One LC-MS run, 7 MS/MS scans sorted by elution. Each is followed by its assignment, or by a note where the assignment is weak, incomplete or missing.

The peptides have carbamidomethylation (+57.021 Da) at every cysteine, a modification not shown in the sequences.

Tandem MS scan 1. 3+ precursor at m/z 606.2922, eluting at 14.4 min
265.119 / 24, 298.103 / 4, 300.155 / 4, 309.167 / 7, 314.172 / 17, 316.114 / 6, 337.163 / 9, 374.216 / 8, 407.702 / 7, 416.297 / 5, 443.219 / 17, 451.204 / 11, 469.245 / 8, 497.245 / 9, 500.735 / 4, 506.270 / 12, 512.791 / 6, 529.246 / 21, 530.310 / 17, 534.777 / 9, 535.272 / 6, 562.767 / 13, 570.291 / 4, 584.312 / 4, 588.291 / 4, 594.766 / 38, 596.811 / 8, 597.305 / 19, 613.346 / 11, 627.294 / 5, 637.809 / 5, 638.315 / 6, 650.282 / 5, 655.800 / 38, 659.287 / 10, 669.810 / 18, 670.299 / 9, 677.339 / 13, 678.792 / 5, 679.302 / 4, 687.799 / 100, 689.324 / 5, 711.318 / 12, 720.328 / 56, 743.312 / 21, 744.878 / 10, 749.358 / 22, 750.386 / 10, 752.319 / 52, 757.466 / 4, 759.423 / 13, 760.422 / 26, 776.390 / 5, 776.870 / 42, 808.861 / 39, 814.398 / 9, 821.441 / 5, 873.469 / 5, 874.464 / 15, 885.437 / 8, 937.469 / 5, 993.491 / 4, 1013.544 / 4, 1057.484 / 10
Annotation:
y7 749.358
y13²⁺ 669.810
y14²⁺ +T 720.328
y15²⁺ +I 776.870
b2 +TY 265.119
y13-CH4SO²⁺ 637.809
y15-CH4SO²⁺ 744.878
y13-CH4SO²⁺ M+1 638.315
Likeliest peptide: TYITGGEAM[+15.9949]KPGEYAGR, 90%
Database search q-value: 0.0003
Source protein: Transketolase (tkt, Q1CVV7)
Protein positions: 403-419
Probably co-isolated: AEIEGEMGDAHM[+15.9949]GVQAR/3 at m/z 606.27, with b3 314.172, y3 374.216, y6 677.339, y7 814.398, y8 885.437, y10 1057.484

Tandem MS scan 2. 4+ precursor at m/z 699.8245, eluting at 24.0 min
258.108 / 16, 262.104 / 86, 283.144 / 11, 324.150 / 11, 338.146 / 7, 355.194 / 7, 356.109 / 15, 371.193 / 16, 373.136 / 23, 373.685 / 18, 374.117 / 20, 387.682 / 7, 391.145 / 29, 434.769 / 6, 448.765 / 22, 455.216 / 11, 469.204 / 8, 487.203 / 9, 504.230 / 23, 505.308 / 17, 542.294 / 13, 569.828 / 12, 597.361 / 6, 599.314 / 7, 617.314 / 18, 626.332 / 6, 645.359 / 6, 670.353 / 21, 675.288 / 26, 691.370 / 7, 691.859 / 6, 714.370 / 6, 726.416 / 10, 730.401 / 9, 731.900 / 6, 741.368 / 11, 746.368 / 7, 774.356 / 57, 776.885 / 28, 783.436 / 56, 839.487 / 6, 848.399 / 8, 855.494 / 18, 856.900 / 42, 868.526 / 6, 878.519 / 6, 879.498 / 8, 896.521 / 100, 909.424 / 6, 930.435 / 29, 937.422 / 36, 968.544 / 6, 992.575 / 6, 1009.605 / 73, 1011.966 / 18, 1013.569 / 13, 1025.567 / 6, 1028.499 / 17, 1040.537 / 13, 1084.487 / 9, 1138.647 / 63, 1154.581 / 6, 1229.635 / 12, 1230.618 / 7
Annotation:
y6 645.359
y8 +PI 855.494
y10 +GT 1013.569
y14²⁺ 741.368
y15²⁺ +A 776.885
y16²⁺ +C 856.900
y17²⁺ +F 930.435
y18²⁺ +Y 1011.966
b6 675.288
b6²⁺ 338.146
b7 +V 774.356
b7²⁺ 387.682
b8 +Y 937.422
b9 +F 1084.487
a8 909.424
Likeliest peptide: SCGRDVVYFCADDTHGTPIELNAAK, 90%
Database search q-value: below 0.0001
Source protein: Methionine--tRNA ligase (metG, Q1D8K2)
Protein positions: 38-62

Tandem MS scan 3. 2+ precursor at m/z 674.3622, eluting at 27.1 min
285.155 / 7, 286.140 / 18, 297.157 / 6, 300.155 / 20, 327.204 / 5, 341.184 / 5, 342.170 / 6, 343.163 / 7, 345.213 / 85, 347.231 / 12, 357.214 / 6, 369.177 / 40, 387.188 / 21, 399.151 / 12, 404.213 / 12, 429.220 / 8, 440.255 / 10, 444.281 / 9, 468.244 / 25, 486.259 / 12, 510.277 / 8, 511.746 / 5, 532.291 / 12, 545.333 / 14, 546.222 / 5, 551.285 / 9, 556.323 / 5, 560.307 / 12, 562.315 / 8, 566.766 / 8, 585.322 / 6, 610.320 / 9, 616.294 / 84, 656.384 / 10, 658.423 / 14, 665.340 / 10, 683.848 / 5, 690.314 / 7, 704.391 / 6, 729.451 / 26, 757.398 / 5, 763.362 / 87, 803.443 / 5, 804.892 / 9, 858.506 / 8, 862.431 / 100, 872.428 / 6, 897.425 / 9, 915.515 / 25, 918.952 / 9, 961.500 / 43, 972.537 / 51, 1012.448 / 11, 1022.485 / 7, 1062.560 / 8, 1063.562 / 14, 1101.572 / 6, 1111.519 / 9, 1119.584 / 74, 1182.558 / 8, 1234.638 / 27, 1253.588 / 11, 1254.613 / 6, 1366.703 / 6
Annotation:
y3 +PTK 345.213
y4 +V 444.281
y5 +T 545.333
y6 +L 658.423
y7 +A 729.451
y8 +E 858.506
y9 +G 915.515
y10 +G 972.537
y11²⁺ +F 560.307
y12 +D 1234.638
b7 690.314
y3-H2O 327.204
Likeliest peptide: IDFGGEALTVPTK, 99%
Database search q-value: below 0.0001
Source protein: Polyketide synthase type I (MXAN_4529, Q1D3S6)
Protein positions: 417-429
Probably co-isolated: DIGTVVFPDADAK/2 at m/z 674.34, with b3 286.140, b4 387.188, y4 404.213, b5 486.259, b6 585.322, y6 616.294, y7 763.362, y8 862.431, y9 961.500

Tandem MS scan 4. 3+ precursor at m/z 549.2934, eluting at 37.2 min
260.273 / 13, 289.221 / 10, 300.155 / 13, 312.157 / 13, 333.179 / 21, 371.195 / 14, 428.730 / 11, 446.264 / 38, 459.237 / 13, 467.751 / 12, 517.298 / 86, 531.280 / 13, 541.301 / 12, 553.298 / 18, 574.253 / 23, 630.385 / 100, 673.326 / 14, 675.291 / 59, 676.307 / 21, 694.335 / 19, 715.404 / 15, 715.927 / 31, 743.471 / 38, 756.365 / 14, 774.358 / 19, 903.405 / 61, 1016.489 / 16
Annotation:
y3 +DAK 333.179
y4 +L 446.264
y5 +A 517.298
y6 +L 630.385
y7 +I 743.471
b6 675.291
b7 +V 774.358
b8 +E 903.405
b9 +I 1016.489
b7-H2O 756.365
int ALD 300.155
int PVD 312.157
int ALDA 371.195
int PVDFD 574.253
Likeliest peptide: TPVDFDVEILALDAK, 99%
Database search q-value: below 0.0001
Source protein: Lipoprotein (MXAN_2660, Q1D8Z4)
Protein positions: 78-92

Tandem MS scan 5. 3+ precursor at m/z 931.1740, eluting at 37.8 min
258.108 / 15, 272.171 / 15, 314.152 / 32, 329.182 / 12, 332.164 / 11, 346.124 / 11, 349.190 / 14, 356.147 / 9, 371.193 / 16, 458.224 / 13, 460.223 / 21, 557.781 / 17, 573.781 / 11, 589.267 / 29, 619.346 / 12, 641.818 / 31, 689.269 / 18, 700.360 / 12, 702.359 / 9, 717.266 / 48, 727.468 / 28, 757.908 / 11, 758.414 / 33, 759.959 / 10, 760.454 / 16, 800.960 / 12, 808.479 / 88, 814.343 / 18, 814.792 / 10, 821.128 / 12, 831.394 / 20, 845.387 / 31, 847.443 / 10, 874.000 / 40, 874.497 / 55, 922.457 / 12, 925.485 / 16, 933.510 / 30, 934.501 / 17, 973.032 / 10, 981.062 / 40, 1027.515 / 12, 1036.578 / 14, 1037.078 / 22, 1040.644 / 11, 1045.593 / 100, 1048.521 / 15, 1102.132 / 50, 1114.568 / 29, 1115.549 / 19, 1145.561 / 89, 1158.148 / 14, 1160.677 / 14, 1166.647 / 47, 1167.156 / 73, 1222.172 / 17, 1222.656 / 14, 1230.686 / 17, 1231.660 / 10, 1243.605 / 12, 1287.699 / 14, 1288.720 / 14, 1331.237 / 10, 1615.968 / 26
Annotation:
y7 727.468
y10 +NAK 1040.644
y14²⁺ 759.959
y15 +P 1615.968
y15²⁺ 808.479
y16²⁺ +M 874.000
y18²⁺ +TL 981.062
y19²⁺ +E 1045.593
y20²⁺ +I 1102.132
y21²⁺ +E 1166.647
y22²⁺ +Q 1230.686
b3 +MSL 332.164
b4 +Q 460.223
b5 +E 589.267
b6 +I 702.359
b7 +E 831.394
y19-H2O²⁺ 1036.578
y19-NH3²⁺ 1037.078
y21-NH3²⁺ 1158.148
y22-NH3²⁺ 1222.172
b3-H2O 314.152
b9-H2O 1027.515
parent-NH3³⁺ 925.485
int QE 258.108
int SLQ 329.182
int LQE 371.193
int SLQE 458.224
y16²⁺ M+1 874.497
y21²⁺ M+1 1167.156
Likeliest peptide: MSLQEIETLMPHDLINAKPVTAVIK, 90%
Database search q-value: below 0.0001
Source protein: DNA-directed RNA polymerase subunit beta (rpoB, Q1D7U3)
Protein positions: 501-525

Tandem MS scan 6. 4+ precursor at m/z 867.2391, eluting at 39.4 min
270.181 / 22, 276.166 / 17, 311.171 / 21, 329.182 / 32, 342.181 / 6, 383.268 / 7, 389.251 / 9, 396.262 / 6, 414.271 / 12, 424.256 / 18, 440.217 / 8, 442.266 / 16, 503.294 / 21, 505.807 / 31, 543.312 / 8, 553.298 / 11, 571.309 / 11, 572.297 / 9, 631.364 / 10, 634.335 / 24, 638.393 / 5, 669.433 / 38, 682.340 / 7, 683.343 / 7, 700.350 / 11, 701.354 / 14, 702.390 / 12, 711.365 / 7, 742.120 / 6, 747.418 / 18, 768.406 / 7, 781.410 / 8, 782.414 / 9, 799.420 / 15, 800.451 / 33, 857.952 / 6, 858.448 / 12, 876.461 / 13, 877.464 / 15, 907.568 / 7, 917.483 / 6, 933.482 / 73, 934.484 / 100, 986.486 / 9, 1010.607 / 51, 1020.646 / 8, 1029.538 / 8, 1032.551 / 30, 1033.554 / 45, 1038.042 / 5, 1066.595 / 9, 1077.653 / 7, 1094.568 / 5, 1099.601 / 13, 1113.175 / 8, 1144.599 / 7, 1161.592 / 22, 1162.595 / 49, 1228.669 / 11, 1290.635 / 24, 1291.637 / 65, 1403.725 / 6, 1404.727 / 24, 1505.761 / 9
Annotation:
y6 669.433
y9 +PIM 1010.607
y9²⁺ 505.807
b3 +AVV 270.181
b4 +L 383.268
b9 907.568
b10 +L 1020.646
b23²⁺ 1228.669
y3-NH3 329.182
y4-NH3 442.266
Likeliest peptide: AVVLADKPLLGPDDLDLKPENLEPIMPLLQAK, 60%; else something unlisted, 40%
Probably co-isolated: GGITLEEVGEIMNLTR/2 at m/z 866.45, with y2 276.166, y3 389.251, y4 503.294, b6 571.309, y5 634.335, b7 700.350, y6 747.418, b8 799.420, y7 876.461, y8 933.482, y9 1032.551, y10 1161.592, y11 1290.635, y12 1403.725

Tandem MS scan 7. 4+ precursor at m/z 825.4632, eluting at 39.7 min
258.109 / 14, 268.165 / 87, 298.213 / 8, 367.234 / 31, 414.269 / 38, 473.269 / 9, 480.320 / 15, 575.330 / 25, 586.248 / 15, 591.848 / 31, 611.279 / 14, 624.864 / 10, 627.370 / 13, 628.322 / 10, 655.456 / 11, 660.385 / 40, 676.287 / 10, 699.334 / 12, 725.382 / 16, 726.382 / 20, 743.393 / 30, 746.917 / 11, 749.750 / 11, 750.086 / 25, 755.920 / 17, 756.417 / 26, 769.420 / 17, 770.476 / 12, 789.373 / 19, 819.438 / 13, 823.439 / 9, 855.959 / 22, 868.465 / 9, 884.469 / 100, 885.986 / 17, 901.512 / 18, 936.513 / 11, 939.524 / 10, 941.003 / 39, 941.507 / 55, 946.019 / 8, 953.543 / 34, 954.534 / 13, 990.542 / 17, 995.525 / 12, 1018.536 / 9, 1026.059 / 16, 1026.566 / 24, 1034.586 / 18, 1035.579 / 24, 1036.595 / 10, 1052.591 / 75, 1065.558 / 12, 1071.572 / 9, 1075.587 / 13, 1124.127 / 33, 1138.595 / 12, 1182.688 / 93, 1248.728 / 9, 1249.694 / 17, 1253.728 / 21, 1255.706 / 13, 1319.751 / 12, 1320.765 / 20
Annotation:
y4 414.269
y6 +LK 655.456
y7 +D 770.476
y8 +M 901.512
y11 +PAL 1182.688
y11²⁺ 591.848
y12 +A 1253.728
y12²⁺ 627.370
y14²⁺ +EQ 755.920
y16²⁺ +AE 855.959
y17²⁺ +G 884.469
y18²⁺ +I 941.003
y19²⁺ +V 990.542
y20²⁺ +A 1026.059
y21²⁺ +V 1075.587
y22²⁺ +P 1124.127
y22³⁺ 749.750
b3 +LAL 298.213
b7 743.393
b9 +PI 953.543
b10 +V 1052.591
b12 +PV 1248.728
b13 +A 1319.751
y14-H2O²⁺ 746.917
b7-H2O 725.382
b9-NH3 936.513
b10-H2O 1034.586
b10-NH3 1035.579
int EQ 258.109
int PVA 268.165
int VPVA 367.234
int PVAVI 480.320
y22³⁺ M+1 750.086
y14²⁺ M+1 756.417
y18²⁺ M+1 941.507
y20²⁺ M+1 1026.566
Likeliest peptide: LALETNTPIVPVAVIGAEEQAPALMDLKPVAK, 99%
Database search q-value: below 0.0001
Source protein: Acyltransferase domain protein (MXAN_1946, Q1DAY9)
Protein positions: 213-244

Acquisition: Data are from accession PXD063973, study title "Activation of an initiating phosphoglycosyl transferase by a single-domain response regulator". Organism: Myxococcus xanthus DK 1622. Digested with trypsin. Spectra were acquired by HCD fragmentation; the instrument was Orbitrap Exploris 480.